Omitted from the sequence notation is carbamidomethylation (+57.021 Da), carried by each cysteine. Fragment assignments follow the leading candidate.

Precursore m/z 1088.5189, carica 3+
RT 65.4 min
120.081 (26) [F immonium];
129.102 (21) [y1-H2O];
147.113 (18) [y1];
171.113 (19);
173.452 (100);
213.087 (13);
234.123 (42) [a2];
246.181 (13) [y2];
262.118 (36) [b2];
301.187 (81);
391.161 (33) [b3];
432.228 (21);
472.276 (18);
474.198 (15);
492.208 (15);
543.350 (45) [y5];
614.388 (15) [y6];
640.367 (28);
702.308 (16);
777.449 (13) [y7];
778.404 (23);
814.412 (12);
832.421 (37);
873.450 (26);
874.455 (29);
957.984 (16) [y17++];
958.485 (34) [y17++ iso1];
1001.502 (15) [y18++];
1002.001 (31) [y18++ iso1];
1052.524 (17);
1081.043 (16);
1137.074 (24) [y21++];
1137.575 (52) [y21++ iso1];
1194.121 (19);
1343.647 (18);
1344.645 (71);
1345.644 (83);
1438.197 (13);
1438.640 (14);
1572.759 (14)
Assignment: NFEEGDDAIVATSPCASHQLCAIYAPSIVK [90%]
PTMs: only the fixed ones | Elemental formula: C141H219N37O48S2 | Monoisotopic mass: 3262.5275 Da | Matched intensity: 38% | Bonds covered: 10 of 29 | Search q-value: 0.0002 | Taxon: Sulfurospirillum multivorans

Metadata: Species in the dataset: Sulfurospirillum multivorans and Sulfurospirillum cavolei NBRC 109482. The digest was prepared with trypsin. Acquisition details: instrument Orbitrap Fusion, fragmentation HCD.